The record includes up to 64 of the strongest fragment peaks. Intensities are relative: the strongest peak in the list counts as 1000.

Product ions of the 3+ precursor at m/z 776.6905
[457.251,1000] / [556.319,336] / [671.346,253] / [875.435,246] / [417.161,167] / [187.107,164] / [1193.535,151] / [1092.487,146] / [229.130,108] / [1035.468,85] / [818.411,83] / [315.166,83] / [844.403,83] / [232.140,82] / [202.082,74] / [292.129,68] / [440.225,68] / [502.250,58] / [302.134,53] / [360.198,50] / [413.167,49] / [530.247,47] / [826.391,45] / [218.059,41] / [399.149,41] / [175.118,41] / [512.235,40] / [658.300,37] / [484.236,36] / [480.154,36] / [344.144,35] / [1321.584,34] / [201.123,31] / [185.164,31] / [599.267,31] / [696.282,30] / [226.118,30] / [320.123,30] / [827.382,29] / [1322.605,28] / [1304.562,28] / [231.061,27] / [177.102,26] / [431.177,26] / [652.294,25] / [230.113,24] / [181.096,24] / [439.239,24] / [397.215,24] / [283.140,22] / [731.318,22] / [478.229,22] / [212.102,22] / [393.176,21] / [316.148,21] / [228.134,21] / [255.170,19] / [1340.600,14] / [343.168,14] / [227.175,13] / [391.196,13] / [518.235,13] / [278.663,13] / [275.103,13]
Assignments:
175.118,y1
187.107,b2
201.123,int(IS)
202.082,int(SN)
212.102,int(QT-H2O)
218.059,int(GC[+57.0215])
226.118,int(PQ)
228.134,int(NL)
229.130,y4(2+)
230.113,int(QT)
231.061,int(DD)
232.140,y2
278.663,y5(2+)
283.140,int(PQG)
292.129,int(YQ)
302.134,b3
315.166,int(ISN)
316.148,int(DIS)
320.123,int(GFD)
343.168,y3-NH3
344.144,int(DDI)
360.198,y3
391.196,int(NLY)
393.176,int(YQT)
399.149,b4-H2O
417.161,b4
431.177,int(DDIS)
439.239,y4-H2O
440.225,y4-NH3
457.251,y4
478.229,int(SNLY)
480.154,int(C[+57.0215]GFD)
502.250,a5
512.235,b5-H2O
518.235,y9(2+)
530.247,b5
556.319,y5
599.267,b6-H2O
652.294,y12-H2O(2+)
671.346,y6
731.318,b7
818.411,y7
826.391,b8-H2O
827.382,b8-NH3
844.403,b8
875.435,y8
1035.468,y9
1092.487,y10
1193.535,y11
1304.562,y12-NH3
1321.584,y12
First choice: SVDDISNLYQTGC[+57.0215]GFDVPQGR
ID confidence: secure
Modified residues: carbamidomethylation on C13 | Error: +0.4 ppm | Backbone bonds with an ion: 18 of 20 | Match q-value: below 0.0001 | Protein match: Lipoxygenase domain-containing protein (TRIADDRAFT_63720, B3RR87) | Location: 202-222

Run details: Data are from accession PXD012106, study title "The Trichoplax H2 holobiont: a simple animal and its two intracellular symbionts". Species sampled: Trichoplax sp. H2. Recorded for this sample: material: whole animals. The peptides result from digestion with trypsin. Peptides were fragmented with HCD and the spectra were recorded on Q Exactive.